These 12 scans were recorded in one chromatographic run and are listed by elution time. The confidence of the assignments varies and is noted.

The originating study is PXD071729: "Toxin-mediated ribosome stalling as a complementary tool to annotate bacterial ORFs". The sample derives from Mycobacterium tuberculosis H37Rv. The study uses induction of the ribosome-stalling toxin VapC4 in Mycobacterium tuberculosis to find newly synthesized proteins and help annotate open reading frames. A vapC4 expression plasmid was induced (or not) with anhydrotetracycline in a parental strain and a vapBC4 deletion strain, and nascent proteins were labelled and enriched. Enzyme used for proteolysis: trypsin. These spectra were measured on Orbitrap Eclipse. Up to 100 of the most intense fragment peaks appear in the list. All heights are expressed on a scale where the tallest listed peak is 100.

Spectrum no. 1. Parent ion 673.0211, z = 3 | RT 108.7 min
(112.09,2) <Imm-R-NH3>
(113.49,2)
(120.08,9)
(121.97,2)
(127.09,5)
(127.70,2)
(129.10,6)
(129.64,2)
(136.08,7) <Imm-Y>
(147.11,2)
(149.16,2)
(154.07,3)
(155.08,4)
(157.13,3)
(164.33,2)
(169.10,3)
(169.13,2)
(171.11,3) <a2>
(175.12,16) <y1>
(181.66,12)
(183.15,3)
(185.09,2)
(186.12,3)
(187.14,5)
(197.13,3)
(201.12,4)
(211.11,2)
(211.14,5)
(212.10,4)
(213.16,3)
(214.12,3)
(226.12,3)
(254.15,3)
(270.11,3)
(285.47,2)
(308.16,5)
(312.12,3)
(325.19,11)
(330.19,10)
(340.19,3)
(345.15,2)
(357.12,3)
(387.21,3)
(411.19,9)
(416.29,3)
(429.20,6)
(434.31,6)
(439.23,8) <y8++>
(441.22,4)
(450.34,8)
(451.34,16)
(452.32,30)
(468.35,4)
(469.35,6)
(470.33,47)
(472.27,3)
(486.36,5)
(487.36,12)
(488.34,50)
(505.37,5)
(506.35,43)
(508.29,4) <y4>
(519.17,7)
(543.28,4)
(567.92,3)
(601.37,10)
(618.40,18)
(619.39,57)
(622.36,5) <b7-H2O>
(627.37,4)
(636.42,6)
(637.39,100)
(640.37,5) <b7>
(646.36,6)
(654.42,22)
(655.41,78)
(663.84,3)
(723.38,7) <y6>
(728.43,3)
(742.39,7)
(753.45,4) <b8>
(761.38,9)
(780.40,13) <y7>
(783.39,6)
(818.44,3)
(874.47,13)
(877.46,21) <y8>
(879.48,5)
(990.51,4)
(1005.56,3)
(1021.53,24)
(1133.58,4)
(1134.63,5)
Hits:
* TPGLGTILVGDDPGSQAYVR picked at isotope +1 (high)
Theoretical neutral mass: 2015.0324 Da; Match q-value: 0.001; Neutral mass: 2016.041 Da (M+1 peak); Order not shown by the fragments: T1-I7, V9-D12, S15-Q16, A17-V19

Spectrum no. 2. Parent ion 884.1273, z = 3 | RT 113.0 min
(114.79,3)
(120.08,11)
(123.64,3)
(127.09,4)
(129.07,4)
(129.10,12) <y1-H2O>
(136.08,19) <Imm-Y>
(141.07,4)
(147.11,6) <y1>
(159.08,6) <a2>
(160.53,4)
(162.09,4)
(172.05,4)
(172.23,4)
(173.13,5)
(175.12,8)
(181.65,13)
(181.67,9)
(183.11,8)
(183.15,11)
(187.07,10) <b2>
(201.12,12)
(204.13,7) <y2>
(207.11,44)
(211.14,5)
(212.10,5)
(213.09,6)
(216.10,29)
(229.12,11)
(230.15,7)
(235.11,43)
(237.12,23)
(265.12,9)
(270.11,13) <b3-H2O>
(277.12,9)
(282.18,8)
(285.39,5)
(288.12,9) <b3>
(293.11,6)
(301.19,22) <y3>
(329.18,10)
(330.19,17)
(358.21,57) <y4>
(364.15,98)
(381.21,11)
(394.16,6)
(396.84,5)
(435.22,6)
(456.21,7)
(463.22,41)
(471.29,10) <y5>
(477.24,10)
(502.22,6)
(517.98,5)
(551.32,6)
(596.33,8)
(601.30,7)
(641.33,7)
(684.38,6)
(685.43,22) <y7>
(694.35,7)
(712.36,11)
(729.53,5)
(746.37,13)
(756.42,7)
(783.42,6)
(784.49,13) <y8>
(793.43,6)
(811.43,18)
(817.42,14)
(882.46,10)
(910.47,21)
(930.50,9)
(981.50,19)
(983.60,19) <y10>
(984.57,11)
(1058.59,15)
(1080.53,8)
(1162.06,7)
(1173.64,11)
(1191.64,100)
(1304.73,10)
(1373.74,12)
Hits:
* GETYESVTVETKDQVAQVTLIGPGK picked at isotope +1 (high)
Theoretical neutral mass: 2648.3545 Da; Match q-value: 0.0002; Neutral mass: 2649.360 Da (M+1 peak); Order not shown by the fragments: G1-E2, Y4-V15, A16-Q17, T19-L20

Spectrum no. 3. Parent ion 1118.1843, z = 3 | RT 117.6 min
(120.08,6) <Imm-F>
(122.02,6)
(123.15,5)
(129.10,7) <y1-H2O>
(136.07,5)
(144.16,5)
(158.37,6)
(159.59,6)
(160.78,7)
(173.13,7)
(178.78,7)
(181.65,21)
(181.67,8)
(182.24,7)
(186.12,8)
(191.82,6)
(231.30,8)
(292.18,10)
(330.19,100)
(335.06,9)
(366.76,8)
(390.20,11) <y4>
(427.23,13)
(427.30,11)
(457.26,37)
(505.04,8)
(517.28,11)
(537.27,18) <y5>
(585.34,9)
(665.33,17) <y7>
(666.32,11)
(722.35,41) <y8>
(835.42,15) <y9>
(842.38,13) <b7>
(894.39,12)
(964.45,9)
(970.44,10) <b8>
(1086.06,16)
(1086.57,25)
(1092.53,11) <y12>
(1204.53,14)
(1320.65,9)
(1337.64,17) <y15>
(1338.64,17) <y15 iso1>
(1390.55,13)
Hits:
* EAEHFLDQSDC(+57.02)GIANVNIGTSGAEIGGAFGGEK picked at isotope +2 (high)
Theoretical neutral mass: 3349.5157 Da; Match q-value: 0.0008; Neutral mass: 3351.531 Da (M+2 peak); Order not shown by the fragments: E1-D7, S9-I18, G19-S21, G22-E24, G27-A28, G30-K33

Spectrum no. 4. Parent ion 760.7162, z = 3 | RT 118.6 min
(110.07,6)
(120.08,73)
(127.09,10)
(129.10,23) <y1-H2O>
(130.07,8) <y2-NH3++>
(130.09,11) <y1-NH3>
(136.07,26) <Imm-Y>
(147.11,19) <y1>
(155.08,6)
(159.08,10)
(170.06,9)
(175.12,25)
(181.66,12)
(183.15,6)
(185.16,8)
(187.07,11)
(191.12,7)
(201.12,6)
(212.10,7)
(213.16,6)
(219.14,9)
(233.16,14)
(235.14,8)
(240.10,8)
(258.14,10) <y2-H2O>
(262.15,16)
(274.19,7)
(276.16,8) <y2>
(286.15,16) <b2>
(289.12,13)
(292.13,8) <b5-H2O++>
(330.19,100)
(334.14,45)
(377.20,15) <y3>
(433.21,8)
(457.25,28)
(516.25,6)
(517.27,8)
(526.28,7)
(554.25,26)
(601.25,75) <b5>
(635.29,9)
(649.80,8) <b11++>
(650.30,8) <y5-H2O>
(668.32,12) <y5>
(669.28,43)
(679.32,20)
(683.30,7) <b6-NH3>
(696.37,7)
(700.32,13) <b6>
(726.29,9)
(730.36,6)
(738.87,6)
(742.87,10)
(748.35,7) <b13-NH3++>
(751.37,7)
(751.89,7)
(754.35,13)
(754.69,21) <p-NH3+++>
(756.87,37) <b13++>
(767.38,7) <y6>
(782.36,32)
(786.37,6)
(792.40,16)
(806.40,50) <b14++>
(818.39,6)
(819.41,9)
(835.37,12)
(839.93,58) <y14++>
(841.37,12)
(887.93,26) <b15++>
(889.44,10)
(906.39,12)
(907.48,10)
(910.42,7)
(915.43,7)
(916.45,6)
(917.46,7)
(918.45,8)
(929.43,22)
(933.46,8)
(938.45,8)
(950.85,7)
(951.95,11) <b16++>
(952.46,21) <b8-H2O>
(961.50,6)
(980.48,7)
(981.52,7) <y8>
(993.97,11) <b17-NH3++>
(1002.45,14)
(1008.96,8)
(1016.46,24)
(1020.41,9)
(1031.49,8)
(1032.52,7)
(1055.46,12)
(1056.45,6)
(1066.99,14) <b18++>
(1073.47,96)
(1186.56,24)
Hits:
* REEADVRNQAETLVYQTEK picked at isotope +1 (very high)
Theoretical neutral mass: 2278.1190 Da; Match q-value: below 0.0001; Neutral mass: 2279.127 Da (M+1 peak); Order not shown by the fragments: R1-E2, E3-D5, R7-E11, T12-L13

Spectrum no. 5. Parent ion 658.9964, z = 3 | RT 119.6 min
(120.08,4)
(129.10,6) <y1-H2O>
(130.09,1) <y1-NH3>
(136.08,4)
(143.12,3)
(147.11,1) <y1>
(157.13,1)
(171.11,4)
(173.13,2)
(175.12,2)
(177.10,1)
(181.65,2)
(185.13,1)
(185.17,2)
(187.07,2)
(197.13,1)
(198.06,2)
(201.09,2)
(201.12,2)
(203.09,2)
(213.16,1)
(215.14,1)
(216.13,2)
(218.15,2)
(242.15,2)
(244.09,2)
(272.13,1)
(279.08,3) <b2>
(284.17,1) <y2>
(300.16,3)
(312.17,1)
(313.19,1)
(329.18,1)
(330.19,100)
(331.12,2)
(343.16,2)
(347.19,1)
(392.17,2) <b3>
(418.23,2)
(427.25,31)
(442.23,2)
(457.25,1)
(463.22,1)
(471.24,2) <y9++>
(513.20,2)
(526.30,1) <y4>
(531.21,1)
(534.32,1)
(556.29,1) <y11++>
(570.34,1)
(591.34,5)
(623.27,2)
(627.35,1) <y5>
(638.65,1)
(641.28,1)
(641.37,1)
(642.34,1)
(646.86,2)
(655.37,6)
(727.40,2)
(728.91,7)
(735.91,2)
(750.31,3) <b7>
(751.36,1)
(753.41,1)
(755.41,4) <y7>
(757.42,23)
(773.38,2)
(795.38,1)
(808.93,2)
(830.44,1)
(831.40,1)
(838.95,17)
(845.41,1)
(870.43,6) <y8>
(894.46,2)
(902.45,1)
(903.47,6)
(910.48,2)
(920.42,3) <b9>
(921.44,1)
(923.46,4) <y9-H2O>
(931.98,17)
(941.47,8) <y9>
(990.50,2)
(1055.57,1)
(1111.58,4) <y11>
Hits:
* M(+15.99)MLAAESLGIADGATELHK picked at isotope +1 (low)
* MM(+15.99)LAAESLGIADGATELHK picked at isotope +1 (low)
Localization is not certain.
Neutral mass: 1973.967 Da (M+1 peak)

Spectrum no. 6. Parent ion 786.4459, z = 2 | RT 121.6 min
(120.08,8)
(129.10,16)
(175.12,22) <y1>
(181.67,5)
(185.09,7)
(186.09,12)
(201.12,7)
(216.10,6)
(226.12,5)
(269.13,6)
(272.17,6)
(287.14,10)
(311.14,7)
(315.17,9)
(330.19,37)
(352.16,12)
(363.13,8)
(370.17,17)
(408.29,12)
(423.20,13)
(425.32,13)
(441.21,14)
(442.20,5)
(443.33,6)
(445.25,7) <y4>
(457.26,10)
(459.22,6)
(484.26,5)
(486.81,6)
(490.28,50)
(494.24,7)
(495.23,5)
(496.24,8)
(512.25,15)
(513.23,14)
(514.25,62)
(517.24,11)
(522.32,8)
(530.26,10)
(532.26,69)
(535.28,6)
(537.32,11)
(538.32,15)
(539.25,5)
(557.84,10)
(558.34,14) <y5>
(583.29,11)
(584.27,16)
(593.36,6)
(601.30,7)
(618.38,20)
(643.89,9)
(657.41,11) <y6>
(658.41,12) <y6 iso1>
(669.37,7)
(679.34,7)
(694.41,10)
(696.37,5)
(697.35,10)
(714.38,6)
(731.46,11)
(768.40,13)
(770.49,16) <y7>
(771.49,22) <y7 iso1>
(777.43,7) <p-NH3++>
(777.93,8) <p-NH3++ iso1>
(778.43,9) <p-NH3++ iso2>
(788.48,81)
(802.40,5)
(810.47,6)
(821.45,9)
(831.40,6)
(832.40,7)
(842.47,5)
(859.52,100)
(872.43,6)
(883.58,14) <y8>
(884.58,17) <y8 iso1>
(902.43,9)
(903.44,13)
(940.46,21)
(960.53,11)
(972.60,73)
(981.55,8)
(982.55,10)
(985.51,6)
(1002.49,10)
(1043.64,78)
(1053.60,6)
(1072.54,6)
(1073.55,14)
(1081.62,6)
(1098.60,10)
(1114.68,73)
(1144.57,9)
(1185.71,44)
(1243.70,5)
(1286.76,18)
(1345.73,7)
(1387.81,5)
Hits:
* LTDDDKLLVLAQAR picked at isotope +1 (high)
Theoretical neutral mass: 1569.8726 Da; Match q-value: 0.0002; Neutral mass: 1570.877 Da (M+1 peak); Order not shown by the fragments: L1-K6, A11-A13

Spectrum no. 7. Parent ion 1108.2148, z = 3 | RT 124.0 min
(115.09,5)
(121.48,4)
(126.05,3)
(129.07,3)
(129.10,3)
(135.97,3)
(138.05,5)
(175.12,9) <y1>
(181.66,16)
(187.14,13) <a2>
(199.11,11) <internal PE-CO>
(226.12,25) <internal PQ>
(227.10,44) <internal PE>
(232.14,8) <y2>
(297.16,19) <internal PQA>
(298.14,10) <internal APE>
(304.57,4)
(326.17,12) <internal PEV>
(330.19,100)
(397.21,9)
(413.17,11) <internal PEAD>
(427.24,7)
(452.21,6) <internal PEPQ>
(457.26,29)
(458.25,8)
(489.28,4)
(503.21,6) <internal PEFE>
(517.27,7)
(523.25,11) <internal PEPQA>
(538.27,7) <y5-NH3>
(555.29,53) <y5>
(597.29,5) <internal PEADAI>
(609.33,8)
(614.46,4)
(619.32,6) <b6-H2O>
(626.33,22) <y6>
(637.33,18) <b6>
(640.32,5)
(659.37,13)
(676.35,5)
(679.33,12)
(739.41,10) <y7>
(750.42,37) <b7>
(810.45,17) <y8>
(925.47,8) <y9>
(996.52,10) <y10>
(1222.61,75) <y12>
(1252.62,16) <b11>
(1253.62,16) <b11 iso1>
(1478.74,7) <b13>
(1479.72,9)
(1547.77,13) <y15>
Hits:
* TIADVHLPEFEPEPQAPEVPEADAIAPPEGR picked at isotope +1 (high)
Theoretical neutral mass: 3320.6201 Da; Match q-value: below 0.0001; Neutral mass: 3321.623 Da (M+1 peak); Order not shown by the fragments: T1-H6, P8-E11, P12-E13, P14-A16, P17-V19, P20-E21, P27-E29

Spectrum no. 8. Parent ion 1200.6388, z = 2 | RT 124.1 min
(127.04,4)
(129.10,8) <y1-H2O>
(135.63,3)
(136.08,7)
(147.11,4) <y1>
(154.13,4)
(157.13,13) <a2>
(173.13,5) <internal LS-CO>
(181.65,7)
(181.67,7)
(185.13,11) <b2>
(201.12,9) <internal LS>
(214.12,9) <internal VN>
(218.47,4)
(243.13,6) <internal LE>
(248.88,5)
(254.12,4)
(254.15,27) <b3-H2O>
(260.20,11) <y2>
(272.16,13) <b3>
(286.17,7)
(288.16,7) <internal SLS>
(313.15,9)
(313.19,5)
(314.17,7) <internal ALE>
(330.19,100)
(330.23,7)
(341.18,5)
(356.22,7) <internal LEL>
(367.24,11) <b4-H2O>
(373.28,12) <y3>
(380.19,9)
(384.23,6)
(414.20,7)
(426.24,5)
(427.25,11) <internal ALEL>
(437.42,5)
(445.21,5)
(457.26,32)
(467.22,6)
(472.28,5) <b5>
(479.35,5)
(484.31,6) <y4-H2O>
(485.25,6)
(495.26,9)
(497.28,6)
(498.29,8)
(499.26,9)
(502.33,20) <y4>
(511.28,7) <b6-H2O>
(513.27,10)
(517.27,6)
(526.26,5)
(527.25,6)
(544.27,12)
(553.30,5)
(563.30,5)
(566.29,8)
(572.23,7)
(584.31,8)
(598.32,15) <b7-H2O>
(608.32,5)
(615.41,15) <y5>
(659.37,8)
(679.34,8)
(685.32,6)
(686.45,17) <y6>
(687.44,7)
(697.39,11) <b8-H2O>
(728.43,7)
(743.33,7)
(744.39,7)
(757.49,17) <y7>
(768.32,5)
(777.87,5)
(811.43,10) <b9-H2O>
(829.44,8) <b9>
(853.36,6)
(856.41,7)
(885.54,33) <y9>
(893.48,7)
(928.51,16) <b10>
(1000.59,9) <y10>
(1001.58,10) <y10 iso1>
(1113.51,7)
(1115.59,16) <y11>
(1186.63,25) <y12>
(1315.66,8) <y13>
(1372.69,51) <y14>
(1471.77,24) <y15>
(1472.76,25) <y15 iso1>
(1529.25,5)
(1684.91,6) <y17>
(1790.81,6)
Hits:
* ALSLSGSVNVVGEADDGAAALELIK picked at isotope +1 (very high)
Theoretical neutral mass: 2398.2591 Da; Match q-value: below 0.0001; Neutral mass: 2399.263 Da (M+1 peak); Order not shown by the fragments: A1-L2, L4-S5, G6-V8, G17-A18

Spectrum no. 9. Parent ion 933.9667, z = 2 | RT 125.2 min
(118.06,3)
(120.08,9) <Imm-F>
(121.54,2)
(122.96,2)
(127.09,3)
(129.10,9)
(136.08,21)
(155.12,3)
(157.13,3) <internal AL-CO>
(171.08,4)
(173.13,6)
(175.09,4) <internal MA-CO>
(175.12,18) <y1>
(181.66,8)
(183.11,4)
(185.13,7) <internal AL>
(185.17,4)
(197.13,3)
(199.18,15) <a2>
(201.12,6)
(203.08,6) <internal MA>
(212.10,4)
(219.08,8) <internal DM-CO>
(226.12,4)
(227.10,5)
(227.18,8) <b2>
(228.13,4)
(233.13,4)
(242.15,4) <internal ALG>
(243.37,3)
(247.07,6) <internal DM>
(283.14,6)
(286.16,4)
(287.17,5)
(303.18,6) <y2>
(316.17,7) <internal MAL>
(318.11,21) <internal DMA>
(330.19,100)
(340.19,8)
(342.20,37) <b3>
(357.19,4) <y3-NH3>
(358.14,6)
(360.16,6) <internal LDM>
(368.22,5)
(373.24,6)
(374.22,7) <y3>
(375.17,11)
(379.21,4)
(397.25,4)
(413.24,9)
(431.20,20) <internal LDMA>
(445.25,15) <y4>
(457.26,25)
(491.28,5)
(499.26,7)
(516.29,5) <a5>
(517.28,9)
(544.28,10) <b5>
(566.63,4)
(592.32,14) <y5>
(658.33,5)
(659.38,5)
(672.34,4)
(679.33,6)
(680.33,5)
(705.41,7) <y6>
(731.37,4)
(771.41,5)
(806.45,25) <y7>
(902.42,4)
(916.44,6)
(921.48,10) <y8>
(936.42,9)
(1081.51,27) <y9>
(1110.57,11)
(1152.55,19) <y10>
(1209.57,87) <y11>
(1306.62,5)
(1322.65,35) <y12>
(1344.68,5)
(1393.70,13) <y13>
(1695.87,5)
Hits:
* LLDMALGAC(+57.02)DTLFAAQR picked at isotope +1 (very high)
Theoretical neutral mass: 1864.9175 Da; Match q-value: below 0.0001; Neutral mass: 1865.919 Da (M+1 peak); Order not shown by the fragments: none

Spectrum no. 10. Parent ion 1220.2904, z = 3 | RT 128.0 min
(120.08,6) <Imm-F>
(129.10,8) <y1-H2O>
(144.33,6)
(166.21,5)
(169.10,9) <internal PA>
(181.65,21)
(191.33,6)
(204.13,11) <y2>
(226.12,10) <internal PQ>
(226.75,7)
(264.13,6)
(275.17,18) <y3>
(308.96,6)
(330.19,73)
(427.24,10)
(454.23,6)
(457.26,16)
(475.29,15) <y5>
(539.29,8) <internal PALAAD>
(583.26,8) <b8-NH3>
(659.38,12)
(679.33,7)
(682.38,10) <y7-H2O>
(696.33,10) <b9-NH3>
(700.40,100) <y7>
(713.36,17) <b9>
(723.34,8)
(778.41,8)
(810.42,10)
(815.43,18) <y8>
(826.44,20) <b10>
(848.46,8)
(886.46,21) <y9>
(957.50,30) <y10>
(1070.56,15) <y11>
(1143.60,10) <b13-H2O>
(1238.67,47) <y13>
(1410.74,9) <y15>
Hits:
* GAAGNTGALIFTSPTTLVVMTGDAGDPALAADPQSLAGK picked at isotope +2 (high)
Theoretical neutral mass: 3655.8403 Da; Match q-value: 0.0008; Neutral mass: 3657.849 Da (M+2 peak); Order not shown by the fragments: G1-L9, F11-A24, G25-D26, P27-A28, P33-Q34, S35-L36, G38-K39

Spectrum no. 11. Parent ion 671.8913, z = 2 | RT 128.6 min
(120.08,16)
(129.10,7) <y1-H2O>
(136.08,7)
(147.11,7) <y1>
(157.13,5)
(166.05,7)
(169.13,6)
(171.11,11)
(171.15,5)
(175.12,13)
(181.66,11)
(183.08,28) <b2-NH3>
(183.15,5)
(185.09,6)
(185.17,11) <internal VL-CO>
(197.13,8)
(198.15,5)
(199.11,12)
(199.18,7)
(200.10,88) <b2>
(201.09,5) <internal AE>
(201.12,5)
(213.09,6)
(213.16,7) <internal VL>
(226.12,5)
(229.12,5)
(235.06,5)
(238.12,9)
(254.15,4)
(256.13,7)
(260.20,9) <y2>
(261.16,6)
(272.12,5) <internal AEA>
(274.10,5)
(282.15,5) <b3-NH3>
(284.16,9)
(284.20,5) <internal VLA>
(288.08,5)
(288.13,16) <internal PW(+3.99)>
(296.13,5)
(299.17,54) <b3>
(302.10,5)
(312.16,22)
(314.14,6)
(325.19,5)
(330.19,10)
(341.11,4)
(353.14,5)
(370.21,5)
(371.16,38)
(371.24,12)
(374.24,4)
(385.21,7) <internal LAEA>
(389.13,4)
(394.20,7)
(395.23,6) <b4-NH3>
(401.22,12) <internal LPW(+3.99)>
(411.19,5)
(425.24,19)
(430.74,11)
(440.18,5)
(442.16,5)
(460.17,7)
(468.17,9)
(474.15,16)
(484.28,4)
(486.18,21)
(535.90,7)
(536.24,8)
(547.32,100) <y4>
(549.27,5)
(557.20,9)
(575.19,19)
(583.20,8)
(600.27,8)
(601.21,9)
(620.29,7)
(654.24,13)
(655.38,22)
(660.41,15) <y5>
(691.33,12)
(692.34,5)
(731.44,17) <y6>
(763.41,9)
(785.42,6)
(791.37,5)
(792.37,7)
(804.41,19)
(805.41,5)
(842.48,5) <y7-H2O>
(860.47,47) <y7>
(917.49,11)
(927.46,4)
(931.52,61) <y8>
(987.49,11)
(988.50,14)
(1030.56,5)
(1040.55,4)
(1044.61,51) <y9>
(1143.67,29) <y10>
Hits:
* AQVLAEALPW(+3.99)LK (high)
Theoretical neutral mass: 1341.7656 Da; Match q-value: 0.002; Neutral mass: 1341.768 Da; Order not shown by the fragments: A1-Q2, P9-W10

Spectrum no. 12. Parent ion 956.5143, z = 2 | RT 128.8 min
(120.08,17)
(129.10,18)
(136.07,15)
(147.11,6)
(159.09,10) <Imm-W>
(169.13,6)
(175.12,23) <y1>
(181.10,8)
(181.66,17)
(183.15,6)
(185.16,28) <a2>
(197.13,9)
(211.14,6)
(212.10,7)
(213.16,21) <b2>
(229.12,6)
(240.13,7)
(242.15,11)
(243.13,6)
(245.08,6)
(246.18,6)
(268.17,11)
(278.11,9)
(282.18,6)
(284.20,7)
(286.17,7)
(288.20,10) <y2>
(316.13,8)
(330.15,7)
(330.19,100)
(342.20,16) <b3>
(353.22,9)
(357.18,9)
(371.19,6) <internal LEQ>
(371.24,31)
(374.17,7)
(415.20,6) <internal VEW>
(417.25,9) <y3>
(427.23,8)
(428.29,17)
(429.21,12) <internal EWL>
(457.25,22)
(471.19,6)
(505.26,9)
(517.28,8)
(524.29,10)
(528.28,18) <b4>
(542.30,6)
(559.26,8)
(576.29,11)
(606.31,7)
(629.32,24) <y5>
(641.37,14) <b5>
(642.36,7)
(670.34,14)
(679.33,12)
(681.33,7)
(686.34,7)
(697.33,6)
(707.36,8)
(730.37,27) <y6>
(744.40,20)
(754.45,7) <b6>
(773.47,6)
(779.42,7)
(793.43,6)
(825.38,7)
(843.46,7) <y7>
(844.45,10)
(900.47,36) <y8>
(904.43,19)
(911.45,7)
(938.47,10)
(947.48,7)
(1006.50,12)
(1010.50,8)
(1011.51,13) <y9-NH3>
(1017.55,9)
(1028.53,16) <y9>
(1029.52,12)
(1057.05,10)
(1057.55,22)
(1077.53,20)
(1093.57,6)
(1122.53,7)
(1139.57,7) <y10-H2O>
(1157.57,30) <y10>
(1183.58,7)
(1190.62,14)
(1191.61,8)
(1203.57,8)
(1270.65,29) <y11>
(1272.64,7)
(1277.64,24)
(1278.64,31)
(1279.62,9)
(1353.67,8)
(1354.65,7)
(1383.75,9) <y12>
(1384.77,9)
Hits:
* LVEWLLEQGITPDEIR picked at isotope +1 (very high)
Theoretical neutral mass: 1910.0149 Da; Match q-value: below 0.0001; Neutral mass: 1911.014 Da (M+1 peak); Order not shown by the fragments: L1-V2, P12-D13